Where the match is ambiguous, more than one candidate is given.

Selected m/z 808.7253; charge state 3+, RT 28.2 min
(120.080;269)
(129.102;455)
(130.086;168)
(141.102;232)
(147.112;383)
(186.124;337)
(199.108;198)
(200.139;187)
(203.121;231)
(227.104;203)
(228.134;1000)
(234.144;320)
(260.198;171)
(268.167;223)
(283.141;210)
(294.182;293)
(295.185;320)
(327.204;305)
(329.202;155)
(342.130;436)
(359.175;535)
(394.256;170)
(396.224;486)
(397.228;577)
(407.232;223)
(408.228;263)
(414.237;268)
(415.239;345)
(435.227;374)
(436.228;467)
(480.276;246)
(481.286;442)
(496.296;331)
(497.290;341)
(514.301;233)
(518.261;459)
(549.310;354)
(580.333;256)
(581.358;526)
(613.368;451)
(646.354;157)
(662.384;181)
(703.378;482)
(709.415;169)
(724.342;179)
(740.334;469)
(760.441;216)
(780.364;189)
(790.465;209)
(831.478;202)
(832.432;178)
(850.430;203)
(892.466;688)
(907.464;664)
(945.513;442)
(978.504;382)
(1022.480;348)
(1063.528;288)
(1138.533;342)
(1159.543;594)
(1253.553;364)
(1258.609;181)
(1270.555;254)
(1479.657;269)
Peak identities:
120.08 → imm(F)
129.10 → y1-H2O
130.09 → y1-NH3
147.11 → y1
200.14 → y2-H2O
283.14 → internal ANP
342.13 → internal PED
407.23 → b7-H2O^2
496.30 → b4-H2O
514.30 → b4
518.26 → y5
613.37 → b5
646.35 → y6
703.38 → y7
740.33 → y14^2
760.44 → b6
831.48 → b7
832.43 → y8-H2O
850.43 → y8
907.46 → y9
945.51 → b8
978.50 → y10
1138.53 → y11
1253.55 → y12
1479.66 → y14
Match: ITNK[Carbamidomethyl]VFANPEDC[Carbamidomethyl]AGFGKGENAK 0.55; [Carbamidomethyl]-ITNKVFANPEDC[Carbamidomethyl]AGFGKGENAK 0.20
Observed mass: 2423.154 Da

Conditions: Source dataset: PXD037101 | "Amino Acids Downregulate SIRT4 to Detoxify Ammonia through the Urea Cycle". The sample under study is from Mus musculus. The study asks how amino acids regulate ammonia removal and shows that SIRT4 removes lysine carbamylation from ornithine transcarbamylase (OTC K307) to inactivate it. These two runs are carbamyl-lysine-enriched peptide analyses of mouse liver, used to screen for carbamylated proteins. The sample: material: liver; extract: carbamyl-lysine peptide immunoenrichment. Digestion enzyme: trypsin. The measurements used Orbitrap Fusion Lumos as the mass spectrometer and HCD for fragmentation.